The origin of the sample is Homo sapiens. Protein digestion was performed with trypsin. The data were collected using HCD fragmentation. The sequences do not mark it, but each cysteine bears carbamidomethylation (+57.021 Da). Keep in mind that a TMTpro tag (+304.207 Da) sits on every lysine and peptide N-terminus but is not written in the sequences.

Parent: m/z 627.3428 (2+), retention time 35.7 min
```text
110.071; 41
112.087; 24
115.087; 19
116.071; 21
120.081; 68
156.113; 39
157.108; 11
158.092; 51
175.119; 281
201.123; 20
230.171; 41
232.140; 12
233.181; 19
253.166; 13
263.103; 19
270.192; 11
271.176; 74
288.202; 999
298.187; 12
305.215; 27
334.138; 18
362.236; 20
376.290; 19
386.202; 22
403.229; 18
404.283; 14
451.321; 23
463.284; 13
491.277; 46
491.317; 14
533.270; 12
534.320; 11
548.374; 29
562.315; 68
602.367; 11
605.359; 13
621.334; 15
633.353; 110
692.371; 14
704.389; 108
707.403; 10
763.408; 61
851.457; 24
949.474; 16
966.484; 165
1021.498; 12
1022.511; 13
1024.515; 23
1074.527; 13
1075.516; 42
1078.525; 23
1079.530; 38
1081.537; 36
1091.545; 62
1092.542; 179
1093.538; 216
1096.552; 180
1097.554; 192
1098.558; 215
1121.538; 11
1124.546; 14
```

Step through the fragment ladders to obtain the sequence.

Taking the precursor at m/z 627.3428 with its charge of 2+, we get a neutral mass of 1252.671 Da.

y ladder (C-terminus first), start = water + proton (19.018):
y1 175.119: +156.101 = R
y2 288.202: +113.083 = L/I
y3 403.229: +115.027 = D
y5 621.334: +218.105 = tentatively A + F, order unknown
y6 692.371: +71.037 = A
y7 763.408: +71.037 = A
Last y ion to MH+: 490.27 = tentatively W, or A + D, or E + G, after taking off the terminal +304.21, order unknown

For the b series, read from the N-terminus and start from a proton (1.007):
b1 362.236: +361.229 = G with the terminal +304.21
b2 491.277: +129.041 = E
b3 562.315: +71.038 = A
b4 633.353: +71.038 = A
b5 704.389: +71.036 = A
b6 851.457: +147.068 = F
b7 966.484: +115.027 = D
MH+ minus water minus the last b ion: 269.18 = tentatively L/I + R, order unknown

The spectrum is assigned to GEAAAFDLR, calculated mass 1252.674 Da. The steps do not tell L from I, so the letters chosen there are not shown by the ladders.

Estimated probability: 99%
Ion assignments:
m/z 112.087: Imm-R-NH3
m/z 120.081: Imm-F
m/z 157.108: y1-H2O
m/z 158.092: y1-NH3
m/z 175.119: y1
m/z 263.103: int. FD
m/z 270.192: y2-H2O
m/z 271.176: y2-NH3
m/z 288.202: y2
m/z 305.215: intact tag
m/z 334.138: int. AFD
m/z 362.236: b1
m/z 386.202: y3-NH3
m/z 403.229: y3
m/z 463.284: a2
m/z 491.277: b2
m/z 533.270: y4-NH3
m/z 534.320: a3
m/z 562.315: b3
m/z 605.359: a4
m/z 621.334: y5
m/z 633.353: b4
m/z 692.371: y6
m/z 704.389: b5
m/z 763.408: y7
m/z 851.457: b6
m/z 966.484: b7